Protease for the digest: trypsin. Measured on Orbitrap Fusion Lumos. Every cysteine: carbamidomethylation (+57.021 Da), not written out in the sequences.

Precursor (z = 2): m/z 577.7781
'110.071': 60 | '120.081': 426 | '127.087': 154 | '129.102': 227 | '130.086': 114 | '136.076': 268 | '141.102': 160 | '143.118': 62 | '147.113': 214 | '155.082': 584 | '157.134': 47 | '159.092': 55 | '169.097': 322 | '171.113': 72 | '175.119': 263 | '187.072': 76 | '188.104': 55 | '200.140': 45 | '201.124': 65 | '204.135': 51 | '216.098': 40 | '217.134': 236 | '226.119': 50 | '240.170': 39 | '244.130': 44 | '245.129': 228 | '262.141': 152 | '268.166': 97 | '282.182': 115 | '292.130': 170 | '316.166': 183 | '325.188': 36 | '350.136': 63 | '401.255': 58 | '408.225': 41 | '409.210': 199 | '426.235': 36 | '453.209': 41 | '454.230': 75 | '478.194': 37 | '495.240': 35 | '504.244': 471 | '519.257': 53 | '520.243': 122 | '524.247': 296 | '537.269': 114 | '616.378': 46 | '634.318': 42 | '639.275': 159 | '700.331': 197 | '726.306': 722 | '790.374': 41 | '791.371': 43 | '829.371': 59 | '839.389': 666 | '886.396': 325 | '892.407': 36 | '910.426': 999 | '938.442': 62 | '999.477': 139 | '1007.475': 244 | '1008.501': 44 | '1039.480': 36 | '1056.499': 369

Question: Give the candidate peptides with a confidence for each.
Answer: {"FPALSDAYDR": 0.99}

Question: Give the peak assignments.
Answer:
  910.426 y8
  726.306 y6
  839.389 y7
  504.244 y9(2+)
  120.081 immonium F
  169.097 int(PA)
  524.247 y4
  136.076 immonium Y
  175.119 y1
  1007.475 y9
  217.134 a2
  245.129 b2
  316.166 b3
  141.102 int(PA-CO)
  639.275 y5
  282.182 int(PAL)
  187.072 int(DA)
  201.124 int(LS)
  350.136 int(DAY)
  453.209 y3
  495.240 y9-H2O(2+)

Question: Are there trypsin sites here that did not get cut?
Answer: None were missed.